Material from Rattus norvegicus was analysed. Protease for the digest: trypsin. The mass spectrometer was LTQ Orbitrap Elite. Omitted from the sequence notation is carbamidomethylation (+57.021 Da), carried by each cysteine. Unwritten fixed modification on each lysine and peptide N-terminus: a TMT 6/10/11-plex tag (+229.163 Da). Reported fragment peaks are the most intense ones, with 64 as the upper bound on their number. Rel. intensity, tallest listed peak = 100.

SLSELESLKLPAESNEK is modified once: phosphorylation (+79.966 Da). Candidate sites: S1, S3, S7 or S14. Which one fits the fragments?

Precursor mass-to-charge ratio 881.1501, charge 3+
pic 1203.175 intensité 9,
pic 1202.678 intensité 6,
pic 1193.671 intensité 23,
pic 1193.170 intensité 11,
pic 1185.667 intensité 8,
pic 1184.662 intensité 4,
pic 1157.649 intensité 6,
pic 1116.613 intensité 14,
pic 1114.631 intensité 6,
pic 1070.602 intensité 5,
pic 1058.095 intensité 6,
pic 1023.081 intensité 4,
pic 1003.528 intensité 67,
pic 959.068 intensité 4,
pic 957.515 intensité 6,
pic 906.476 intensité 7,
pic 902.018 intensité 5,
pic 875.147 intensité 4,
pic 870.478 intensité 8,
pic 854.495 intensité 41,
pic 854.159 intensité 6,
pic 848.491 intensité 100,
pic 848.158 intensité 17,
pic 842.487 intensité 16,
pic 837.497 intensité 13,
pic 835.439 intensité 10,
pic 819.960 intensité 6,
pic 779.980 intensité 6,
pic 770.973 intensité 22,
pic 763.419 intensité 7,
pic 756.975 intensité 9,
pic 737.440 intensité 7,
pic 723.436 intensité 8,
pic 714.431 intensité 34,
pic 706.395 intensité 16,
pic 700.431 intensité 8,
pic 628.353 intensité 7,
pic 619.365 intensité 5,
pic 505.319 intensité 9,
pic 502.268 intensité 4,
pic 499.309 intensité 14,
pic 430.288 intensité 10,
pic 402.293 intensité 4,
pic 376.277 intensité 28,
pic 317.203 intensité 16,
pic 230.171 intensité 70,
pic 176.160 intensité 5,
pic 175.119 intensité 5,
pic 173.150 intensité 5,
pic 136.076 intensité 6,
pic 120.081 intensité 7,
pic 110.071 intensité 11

The modification is on S3: SLS[Phospho]ELESLKLPAESNEK. The evidence from b1 at 317.203 and b2 at 430.288 fits S3 and not S1. Putting the modification on S3 matches y11^2 at 837.497, y12^2 at 902.018 and y14^2 at 1023.081; putting it on S7 does not. y4 at 706.395, y11^2 at 837.497 and y8 at 1116.613 can be matched with the modification on S3, but not with it on S14.

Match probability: 0.99
Assignments:
230.171	tag ion
317.203	b1
376.277	y1
402.293	a2
430.288	b2
499.309	b3-H3PO4
502.268	y7^2
505.319	y2
619.365	y3
628.353	b4-H3PO4
706.395	y4
714.431	b9-H3PO4^2
737.440	y9^2
763.419	b9^2
770.973	b10-H3PO4^2
819.960	b10^2
835.439	y5
837.497	y11^2
848.491	parent-H3PO4^3
870.478	b6-H3PO4
875.147	parent-H2O^3
902.018	y12^2
906.476	y6
957.515	b7-H3PO4
1003.528	y7
1023.081	y14^2
1070.602	b8-H3PO4
1116.613	y8